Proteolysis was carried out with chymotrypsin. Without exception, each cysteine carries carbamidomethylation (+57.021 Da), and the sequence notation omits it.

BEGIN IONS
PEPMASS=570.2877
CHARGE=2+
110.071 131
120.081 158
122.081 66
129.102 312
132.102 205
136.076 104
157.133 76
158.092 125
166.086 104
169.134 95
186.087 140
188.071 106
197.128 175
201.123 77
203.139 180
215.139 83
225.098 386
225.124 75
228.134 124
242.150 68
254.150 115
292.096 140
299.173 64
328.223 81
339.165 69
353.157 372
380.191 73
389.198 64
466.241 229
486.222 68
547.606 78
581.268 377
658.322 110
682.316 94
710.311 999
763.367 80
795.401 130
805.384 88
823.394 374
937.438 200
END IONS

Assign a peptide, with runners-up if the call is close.
- SHQLDEINAL 99%

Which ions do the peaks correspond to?
b6: 710.311
b2: 225.098
b5: 581.268
b7: 823.394
b3: 353.157
b4: 466.241
y1: 132.102
b8: 937.438
y2: 203.139
internal-NA: 186.087
immonium H: 110.071
a7: 795.401
internal-NA-CO: 158.092
internal-IN: 228.134
a6: 682.316
b7-H2O: 805.384
internal-QLDE: 486.222
internal-QL: 242.150
y3-H2O: 299.173

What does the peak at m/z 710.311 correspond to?
m/z 710.311 is b6: the first 6 residues (SHQLDE), charge 1+.

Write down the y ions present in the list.
y1 and y2.

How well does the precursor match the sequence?
Computed m/z 570.2882, giving -0.9 ppm error.

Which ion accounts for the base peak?
For m/z 710.311, the assignment is b6: the first 6 residues (SHQLDE), charge 1+.